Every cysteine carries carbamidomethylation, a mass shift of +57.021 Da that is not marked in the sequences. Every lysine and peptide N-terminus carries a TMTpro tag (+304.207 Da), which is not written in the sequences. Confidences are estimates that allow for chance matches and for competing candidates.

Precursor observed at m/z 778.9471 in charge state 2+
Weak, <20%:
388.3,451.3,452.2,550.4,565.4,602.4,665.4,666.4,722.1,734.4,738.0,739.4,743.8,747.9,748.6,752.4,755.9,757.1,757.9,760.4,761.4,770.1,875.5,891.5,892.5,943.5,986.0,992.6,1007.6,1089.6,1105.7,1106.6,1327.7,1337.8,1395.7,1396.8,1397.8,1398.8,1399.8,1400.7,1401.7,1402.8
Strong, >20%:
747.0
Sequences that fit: {"M[Oxidation]ITPEDVK": "99%"}
Modified residues: oxidation on M1
Chemical formula: C56[13C]14H119N11[15N]4O21S
Calculated mass: 1555.8777 Da
Error: +1.3 ppm
Intensity explained: 24%
Cleavages seen: 6 of 7
From protein: Recoverin (RCVRN, P35243)
Residues the ladder does not order: P4-E5
Peak assignments:
y1	451.3
y2	550.4
b2	565.4
y3	665.4
b3	666.4
precursor-H2O++	770.1
y5	891.5
b5	892.5
y6	992.6
b6	1007.6
y7	1105.7
b7	1106.6

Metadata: Taxon: Homo sapiens. Experimental condition: material: retina (macular punch inferior to fovea); mixed in multiplex: post-mortem interval 12 h and 18 h, 7 donors; fraction: high pH fraction 27% acetonitrile. Enzyme: trypsin. Tandem mass spectra were obtained on Orbitrap Eclipse by means of CID fragmentation. The fragment scans are low resolution (about ±0.5 m/z).